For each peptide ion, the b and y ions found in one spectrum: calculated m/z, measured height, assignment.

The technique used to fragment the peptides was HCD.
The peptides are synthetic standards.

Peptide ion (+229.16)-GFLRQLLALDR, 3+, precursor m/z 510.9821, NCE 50
175.119|100.0 [y1]
434.260|58.0 [b2]
287.192|32.0 [b1]
547.344|23.0 [b3]
352.226|19.0 [b4^2]
474.267|19.0 [y4]
587.351|15.0 [y5]
416.256|12.0 [b5^2]
472.798|10.0 [b6^2]
703.445|9.0 [b4]
290.146|8.0 [y2]
700.435|8.0 [y6]
403.230|6.0 [y3]
828.494|4.0 [y7]
944.588|4.0 [b6]
1057.672|2.0 [b7]
564.858|1.0 [b8^2]
831.504|1.0 [b5]

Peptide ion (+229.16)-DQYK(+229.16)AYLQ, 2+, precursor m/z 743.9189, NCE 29
614.342|100.0 [b6^2]
670.884|96.0 [b7^2]
532.811|34.0 [b5^2]
345.197|23.0 [b1]
497.292|20.0 [b4^2]
147.076|9.0 [y1]
473.256|7.0 [b2]
1142.641|7.0 [y7]
636.319|6.0 [b3]
260.160|5.0 [y2]
851.519|5.0 [y5]
1014.582|4.0 [y6]
1227.677|4.0 [b6]
1340.761|3.0 [b7]
993.577|2.0 [b4]
1064.614|2.0 [b5]

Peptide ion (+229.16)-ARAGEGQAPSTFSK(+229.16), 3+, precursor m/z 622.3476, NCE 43
450.248|100.0 [b7^2]
463.308|86.0 [y2]
376.276|45.0 [y1]
610.376|44.0 [y3]
798.456|34.0 [y5]
485.767|28.0 [b8^2]
711.424|28.0 [y4]
895.509|25.0 [y6]
899.490|22.0 [b7]
386.219|21.0 [b6^2]
357.708|19.0 [b5^2]
771.431|17.0 [b6]
970.527|12.0 [b8]
714.410|10.0 [b5]
534.293|9.0 [b9^2]
577.809|9.0 [b10^2]
229.158|6.0 [b2^2]
301.207|6.0 [b1]
457.308|5.0 [b2]
628.333|4.0 [b11^2]
448.258|3.0 [y6^2]
966.546|3.0 [y7]
293.187|2.0 [b4^2]
305.692|2.0 [y3^2]
585.367|2.0 [b4]
528.346|1.0 [b3]
745.383|1.0 [b13^2]
1154.612|1.0 [b10]

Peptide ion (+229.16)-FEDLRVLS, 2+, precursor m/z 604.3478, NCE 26
621.308|100.0 [b3]
587.388|90.0 [y5]
551.827|19.0 [b7^2]
445.750|8.0 [b5^2]
495.285|5.0 [b6^2]
702.414|3.0 [y6]
831.457|3.0 [y7]
377.239|2.0 [b1]
506.281|2.0 [b2]
734.392|2.0 [b4]

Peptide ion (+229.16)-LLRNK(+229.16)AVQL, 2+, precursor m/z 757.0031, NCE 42
343.254|100.0 [b1]
577.892|100.0 [b6^2]
627.427|83.3 [b7^2]
691.456|58.3 [b8^2]
542.374|54.2 [b5^2]
726.482|47.9 [b4]
456.338|43.8 [b2]
612.439|39.6 [b3]
901.567|25.0 [y6]
1170.752|16.7 [y8]
787.524|14.6 [y5]
132.102|12.5 [y1]
529.338|12.5 [y7^2]
1057.668|12.5 [y7]
260.160|10.4 [y2]
585.880|6.2 [y8^2]
1083.740|6.2 [b5]